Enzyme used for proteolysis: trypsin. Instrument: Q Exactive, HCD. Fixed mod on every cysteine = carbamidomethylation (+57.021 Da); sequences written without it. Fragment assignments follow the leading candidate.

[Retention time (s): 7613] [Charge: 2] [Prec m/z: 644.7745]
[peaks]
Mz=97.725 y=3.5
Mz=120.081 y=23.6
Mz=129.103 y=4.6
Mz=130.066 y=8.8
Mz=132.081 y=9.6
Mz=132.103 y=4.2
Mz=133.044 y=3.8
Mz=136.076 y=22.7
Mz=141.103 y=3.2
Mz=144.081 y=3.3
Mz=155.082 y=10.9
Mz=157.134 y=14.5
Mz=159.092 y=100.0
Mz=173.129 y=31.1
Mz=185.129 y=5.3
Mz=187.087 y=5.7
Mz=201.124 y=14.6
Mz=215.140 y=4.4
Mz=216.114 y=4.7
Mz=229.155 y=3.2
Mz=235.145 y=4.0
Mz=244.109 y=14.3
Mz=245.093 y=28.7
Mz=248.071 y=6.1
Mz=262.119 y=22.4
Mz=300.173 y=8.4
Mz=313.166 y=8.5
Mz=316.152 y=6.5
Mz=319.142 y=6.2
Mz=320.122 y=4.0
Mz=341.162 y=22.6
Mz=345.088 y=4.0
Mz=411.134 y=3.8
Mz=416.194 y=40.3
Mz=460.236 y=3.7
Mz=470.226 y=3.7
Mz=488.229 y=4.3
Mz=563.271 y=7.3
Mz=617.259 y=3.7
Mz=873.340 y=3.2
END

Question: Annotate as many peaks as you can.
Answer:
- y2 +WG, 262.119
- y3 +G, 319.142
- y4 +P, 416.194
- b2 +SL, 201.124
- b3 +D, 316.152
- b7, 873.340
- y2-18, 244.109
- a2, 173.129
- int PG, 155.082
- int SC, 248.071
- int PGW, 341.162
- int SCY, 411.134
- int FPGW, 488.229
- immonium F, 120.081
- immonium C(cam), 133.044
- immonium Y, 136.076
- immonium W, 159.092

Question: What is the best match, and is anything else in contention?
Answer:
- SLDSCYFPGWG 0.99

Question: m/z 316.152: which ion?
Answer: The peak at m/z 316.152 belongs to b3, i.e. the first 3 residues (SLD), charge 1+.

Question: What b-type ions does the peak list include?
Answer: b2, b3 and b7.